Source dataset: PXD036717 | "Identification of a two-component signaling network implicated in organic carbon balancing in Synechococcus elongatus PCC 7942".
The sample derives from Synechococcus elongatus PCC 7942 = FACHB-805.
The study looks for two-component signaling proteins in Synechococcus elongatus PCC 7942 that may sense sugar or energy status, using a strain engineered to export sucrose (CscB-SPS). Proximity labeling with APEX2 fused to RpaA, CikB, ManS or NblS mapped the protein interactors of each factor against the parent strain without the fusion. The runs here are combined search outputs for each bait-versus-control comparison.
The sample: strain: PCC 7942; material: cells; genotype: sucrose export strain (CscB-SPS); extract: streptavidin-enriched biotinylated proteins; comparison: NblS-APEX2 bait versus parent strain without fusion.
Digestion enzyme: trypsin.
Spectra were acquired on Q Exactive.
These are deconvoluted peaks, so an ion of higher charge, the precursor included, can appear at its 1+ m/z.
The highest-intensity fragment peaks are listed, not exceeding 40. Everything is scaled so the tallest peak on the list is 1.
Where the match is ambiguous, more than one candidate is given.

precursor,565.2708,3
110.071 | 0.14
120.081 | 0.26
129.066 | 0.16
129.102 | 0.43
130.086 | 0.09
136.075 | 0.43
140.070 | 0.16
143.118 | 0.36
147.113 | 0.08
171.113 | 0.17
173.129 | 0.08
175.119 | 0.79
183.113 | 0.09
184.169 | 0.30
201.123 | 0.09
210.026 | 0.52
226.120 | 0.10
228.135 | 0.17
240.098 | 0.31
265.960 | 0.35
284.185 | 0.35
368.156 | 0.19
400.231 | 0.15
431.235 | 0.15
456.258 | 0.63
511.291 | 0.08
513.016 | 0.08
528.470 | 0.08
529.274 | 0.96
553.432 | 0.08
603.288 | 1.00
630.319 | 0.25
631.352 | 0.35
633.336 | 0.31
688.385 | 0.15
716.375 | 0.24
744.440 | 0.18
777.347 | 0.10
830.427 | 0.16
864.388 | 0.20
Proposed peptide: RVEAM[Oxidation]INSM[Oxidation]TPQER
Reliability: 0.99
Mods: oxidation on M5 and oxidation on M9
Elemental formula: C67H116N22O25S2
Measured neutral mass: 1692.791 Da
Residues whose order the peaks leave open: R1-A4, P11-E13
Assigned peaks:
110.071 | 0.14 <none>
120.081 | 0.26 <b2-NH3++>
129.066 | 0.16 <none>
129.102 | 0.43 <none>
130.086 | 0.09 <none>
136.075 | 0.43 <none>
140.070 | 0.16 <none>
143.118 | 0.36 <none>
147.113 | 0.08 <none>
171.113 | 0.17 <none>
173.129 | 0.08 <none>
175.119 | 0.79 <y1>
183.113 | 0.09 <none>
184.169 | 0.30 <none>
201.123 | 0.09 <none>
210.026 | 0.52 <none>
226.120 | 0.10 <int. PQ>
228.135 | 0.17 <int. IN>
240.098 | 0.31 <none>
265.960 | 0.35 <none>
284.185 | 0.35 <none>
368.156 | 0.19 <none>
400.231 | 0.15 <none>
431.235 | 0.15 <none>
456.258 | 0.63 <b4>
511.291 | 0.08 <none>
513.016 | 0.08 <none>
528.470 | 0.08 <none>
529.274 | 0.96 <y4>
553.432 | 0.08 <none>
603.288 | 1.00 <b5>
630.319 | 0.25 <y5>
631.352 | 0.35 <none>
633.336 | 0.31 <none>
688.385 | 0.15 <a6>
716.375 | 0.24 <b6>
744.440 | 0.18 <none>
777.347 | 0.10 <y6>
830.427 | 0.16 <b7>
864.388 | 0.20 <y7>